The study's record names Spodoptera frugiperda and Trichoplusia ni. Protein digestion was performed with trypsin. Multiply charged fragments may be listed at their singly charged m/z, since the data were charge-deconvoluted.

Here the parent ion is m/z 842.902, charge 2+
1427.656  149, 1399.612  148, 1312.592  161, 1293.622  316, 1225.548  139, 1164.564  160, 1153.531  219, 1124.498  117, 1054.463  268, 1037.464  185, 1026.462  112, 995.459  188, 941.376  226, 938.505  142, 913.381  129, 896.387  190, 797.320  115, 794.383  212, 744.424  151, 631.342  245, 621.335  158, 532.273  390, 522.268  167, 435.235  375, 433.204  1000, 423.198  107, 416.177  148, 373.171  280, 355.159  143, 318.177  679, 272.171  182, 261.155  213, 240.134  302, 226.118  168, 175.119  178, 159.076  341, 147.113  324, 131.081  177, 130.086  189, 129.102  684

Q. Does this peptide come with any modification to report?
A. Modified: yes (deamidation on N13).

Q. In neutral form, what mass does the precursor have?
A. In daltons, 1683.789, from (m/z − 1.00728) × 2.

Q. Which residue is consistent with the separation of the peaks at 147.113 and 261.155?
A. Measured gap 114.042 versus residue mass 114.043: a match to asparagine (N).

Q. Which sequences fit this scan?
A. GTVDMQDGHLVVN[Deamidated]GNK (98%)

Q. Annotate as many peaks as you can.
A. 433.20 is y(4), 129.10 is y(1)-H2O, 318.18 is y(3), 532.27 is y(5), 159.08 is b(2), 147.11 is y(1), 240.13 is b(3)-H2O, 373.17 is b(4), 1054.46 is b(10), 631.34 is y(6), 941.38 is b(9), 1153.53 is b(11), 261.16 is y(2), 130.09 is y(1)-NH3, 131.08 is a(2), 1164.56 is y(11)-NH3, 744.42 is y(7), 1427.66 is y(13), 416.18 is y(4)-NH3, 355.16 is b(4)-H2O, 938.51 is y(9), 913.38 is a(9), 1026.46 is a(10), 423.20 is int DGHL

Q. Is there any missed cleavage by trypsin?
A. No missed cleavages.

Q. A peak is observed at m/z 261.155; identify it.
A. m/z 261.155 is identified as y(2), representing the last 2 residues (NK), charge 1+.

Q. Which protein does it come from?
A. Glyceraldehyde-3-phosphate dehydrogenase (GAPDH, M4Q0P2, Spodoptera frugiperda), residues 55 to 70.